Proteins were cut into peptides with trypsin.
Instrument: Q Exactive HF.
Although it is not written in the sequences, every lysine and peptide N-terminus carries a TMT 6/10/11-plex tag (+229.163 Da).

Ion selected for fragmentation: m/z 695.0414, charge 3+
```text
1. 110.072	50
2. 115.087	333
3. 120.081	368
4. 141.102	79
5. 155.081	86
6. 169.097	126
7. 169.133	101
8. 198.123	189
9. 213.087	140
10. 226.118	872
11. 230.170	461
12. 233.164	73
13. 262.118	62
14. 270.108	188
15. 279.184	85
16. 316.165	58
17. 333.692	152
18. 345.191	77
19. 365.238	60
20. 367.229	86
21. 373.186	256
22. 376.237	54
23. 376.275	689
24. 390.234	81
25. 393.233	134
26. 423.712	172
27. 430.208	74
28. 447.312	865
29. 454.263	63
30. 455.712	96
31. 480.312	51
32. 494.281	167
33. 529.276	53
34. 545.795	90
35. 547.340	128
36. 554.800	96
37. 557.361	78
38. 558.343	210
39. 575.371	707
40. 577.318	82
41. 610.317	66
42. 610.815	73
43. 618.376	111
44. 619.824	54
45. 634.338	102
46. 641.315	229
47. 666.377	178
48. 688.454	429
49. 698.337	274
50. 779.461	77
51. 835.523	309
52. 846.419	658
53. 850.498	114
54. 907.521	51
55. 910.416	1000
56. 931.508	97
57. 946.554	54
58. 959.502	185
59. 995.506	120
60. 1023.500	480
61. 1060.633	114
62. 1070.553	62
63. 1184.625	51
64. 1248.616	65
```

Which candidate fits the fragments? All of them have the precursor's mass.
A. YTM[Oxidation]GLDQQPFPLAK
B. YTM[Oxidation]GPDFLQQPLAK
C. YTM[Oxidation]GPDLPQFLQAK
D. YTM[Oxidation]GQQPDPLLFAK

YTM[Oxidation]GPDLPQFLQAK, candidate C. The b and y ions that match come to 6 for A, 7 for B, 13 for C and 6 for D.

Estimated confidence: near certain
Identified fragments: y1 at 376.275, y2 at 447.312, y3 at 575.371, y4 at 688.454, y5 at 835.523, y7 at 1060.633, b1 at 393.233, b2 at 494.281, b3 at 641.315, b4 at 698.337, b6 at 910.416, b7 at 1023.500, b9 at 1248.616, y3-H2O at 557.361, y3-NH3 at 558.343, y6-NH3 at 946.554, b3-CH4SO at 577.318, b4-CH4SO at 634.338, b6-CH4SO at 846.419, b7-CH4SO at 959.502, a1 at 365.238, a7 at 995.506, int. GP at 155.081, int. PQ-CO at 198.123, int. PD at 213.087, int. PQ at 226.118, int. GPD at 270.108, int. PQF at 373.186, Imm-F at 120.081, intact tag at 230.170